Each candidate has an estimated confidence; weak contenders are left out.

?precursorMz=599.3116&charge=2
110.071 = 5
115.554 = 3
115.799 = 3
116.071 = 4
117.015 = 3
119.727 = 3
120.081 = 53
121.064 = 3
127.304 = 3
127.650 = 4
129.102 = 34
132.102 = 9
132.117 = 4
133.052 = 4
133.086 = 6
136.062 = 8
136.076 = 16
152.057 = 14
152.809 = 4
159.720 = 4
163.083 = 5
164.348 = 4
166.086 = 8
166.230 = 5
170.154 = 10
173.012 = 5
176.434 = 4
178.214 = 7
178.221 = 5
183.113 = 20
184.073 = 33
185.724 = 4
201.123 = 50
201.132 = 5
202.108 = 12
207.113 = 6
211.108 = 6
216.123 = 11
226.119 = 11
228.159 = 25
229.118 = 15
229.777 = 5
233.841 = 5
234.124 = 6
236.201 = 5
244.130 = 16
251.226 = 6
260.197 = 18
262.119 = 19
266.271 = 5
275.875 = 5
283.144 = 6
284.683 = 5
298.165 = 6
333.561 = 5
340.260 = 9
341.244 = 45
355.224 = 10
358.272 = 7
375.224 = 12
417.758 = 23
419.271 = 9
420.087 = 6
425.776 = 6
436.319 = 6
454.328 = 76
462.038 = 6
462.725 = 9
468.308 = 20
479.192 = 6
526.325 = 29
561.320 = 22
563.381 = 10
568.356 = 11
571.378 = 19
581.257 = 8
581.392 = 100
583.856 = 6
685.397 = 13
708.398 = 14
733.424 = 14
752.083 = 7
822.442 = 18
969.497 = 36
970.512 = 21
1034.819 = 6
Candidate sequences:
  EVFNFSVDKL (high, 99%)
PTMs: none
Elemental formula: C56H84N12O17
Matched intensity: 22%
Bond coverage: 7 of 9
Source protein: Protein Aster-B (GRAMD1B, Q3KR37)
Order not shown by the fragments: E1-V2, S6-V7
Peak annotations:
120.081: immonium F
132.102: y1
201.123: a2
211.108: b2-H2O
229.118: b2
260.197: y2
375.224: y3
561.320: y5
708.398: y6
822.442: y7
969.497: y8

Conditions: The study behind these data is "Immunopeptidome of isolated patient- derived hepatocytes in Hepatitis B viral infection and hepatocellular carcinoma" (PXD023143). Species sampled: Homo sapiens. Experimental condition: extract: HLA-I bound peptides (immunoprecipitation). Keep in mind that nobody digested this sample with a protease before measuring it. The measurements used Orbitrap Fusion Lumos as the mass spectrometer and HCD for fragmentation.